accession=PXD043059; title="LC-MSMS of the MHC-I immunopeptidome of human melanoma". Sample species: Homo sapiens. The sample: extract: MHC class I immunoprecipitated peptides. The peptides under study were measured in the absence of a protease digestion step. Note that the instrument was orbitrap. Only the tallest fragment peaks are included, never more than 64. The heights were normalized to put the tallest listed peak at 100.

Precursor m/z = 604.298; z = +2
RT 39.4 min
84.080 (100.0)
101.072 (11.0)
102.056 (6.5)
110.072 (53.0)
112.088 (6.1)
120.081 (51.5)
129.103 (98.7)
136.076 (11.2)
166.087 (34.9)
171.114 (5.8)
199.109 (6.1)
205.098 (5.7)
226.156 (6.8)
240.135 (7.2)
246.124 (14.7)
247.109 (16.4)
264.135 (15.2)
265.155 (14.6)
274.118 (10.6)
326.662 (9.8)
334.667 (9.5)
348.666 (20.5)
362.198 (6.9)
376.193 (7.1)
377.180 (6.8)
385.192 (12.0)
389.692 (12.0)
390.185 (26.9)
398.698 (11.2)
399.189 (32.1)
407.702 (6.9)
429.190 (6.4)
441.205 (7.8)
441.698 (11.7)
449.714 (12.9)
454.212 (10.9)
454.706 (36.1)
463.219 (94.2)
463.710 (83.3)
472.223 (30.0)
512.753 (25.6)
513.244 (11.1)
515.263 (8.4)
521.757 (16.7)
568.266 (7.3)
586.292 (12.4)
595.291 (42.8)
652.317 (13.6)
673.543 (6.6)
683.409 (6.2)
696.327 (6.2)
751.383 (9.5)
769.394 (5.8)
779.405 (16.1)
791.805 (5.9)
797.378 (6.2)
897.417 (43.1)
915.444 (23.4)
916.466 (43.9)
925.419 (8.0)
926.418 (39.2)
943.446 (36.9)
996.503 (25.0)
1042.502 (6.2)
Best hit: QYHRQTEVF
Confidence in the match: near certain, 99%
PTMs: none; Molecular formula: C54H78N16O16; Theoretical neutral mass: 1206.5782 Da; Matched intensity: 57%; Cleavages seen: 5 of 8; Neutral mass: 1206.581 Da
Peaks accounted for: a1 = 101.072; E immonium = 102.056; H immonium = 110.072; R-NH3 immonium = 112.088; F immonium = 120.081; Y immonium = 136.076; y1 = 166.087; a2 = 264.135; y2 = 265.155; b2-H2O = 274.118; b5-NH3²⁺ = 348.666; b6-H2O²⁺ = 398.698; b6-NH3²⁺ = 399.189; b6²⁺ = 407.702; b3 = 429.190; b7-H2O²⁺ = 463.219; b7-NH3²⁺ = 463.710; b7²⁺ = 472.223; b8-H2O²⁺ = 512.753; b8-NH3²⁺ = 513.244; b8²⁺ = 521.757; b4-NH3 = 568.266; precursor-H2O²⁺ = 595.291; b5-NH3 = 696.327; y6 = 779.405; a7 = 915.444; y7 = 916.466; b7-NH3 = 926.418; b7 = 943.446; b8 = 1042.502